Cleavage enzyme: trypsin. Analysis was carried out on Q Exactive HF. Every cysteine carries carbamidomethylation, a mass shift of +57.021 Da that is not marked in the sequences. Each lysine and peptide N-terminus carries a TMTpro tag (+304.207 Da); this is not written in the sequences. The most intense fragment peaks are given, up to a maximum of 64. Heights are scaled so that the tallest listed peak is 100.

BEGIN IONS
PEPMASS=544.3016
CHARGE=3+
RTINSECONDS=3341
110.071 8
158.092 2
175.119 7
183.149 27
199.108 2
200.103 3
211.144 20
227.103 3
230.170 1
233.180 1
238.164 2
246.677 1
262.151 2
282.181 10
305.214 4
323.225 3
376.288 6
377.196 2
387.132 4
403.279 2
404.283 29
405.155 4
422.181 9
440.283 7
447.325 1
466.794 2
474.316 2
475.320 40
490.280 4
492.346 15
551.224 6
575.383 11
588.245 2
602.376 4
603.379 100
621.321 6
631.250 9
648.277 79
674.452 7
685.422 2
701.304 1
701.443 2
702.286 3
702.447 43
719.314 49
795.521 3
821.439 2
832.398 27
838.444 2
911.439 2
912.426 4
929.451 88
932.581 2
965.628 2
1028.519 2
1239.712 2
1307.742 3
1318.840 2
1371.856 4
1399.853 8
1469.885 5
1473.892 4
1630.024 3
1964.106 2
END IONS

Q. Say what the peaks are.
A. 603.379 b3, 929.451 y8, 648.277 y5, 719.314 y6, 702.447 b4, 475.320 b2, 404.283 b1, 832.398 y7, 183.149 internal PL-CO, 211.144 internal PL, 575.383 a3, 282.181 internal PLA, 631.250 y5-NH3, 422.181 y3, 674.452 a4, 175.119 y1, 376.288 a1, 551.224 y4, 305.214 cleaved tag, 405.155 y3-NH3, 387.132 internal PEC, 912.426 y8-NH3, 702.286 y6-NH3, 227.103 internal PE, 200.103 internal AQ, 158.092 y1-NH3, 262.151 y2, 1028.519 y9, 199.108 internal PE-CO, 685.422 b4-NH3, 911.439 y8-H2O, 701.304 y6-H2O, 447.325 a2

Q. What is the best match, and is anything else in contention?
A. VAQVPLAPECSR (prob. 99%)

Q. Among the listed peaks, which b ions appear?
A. b1, b2, b3 and b4.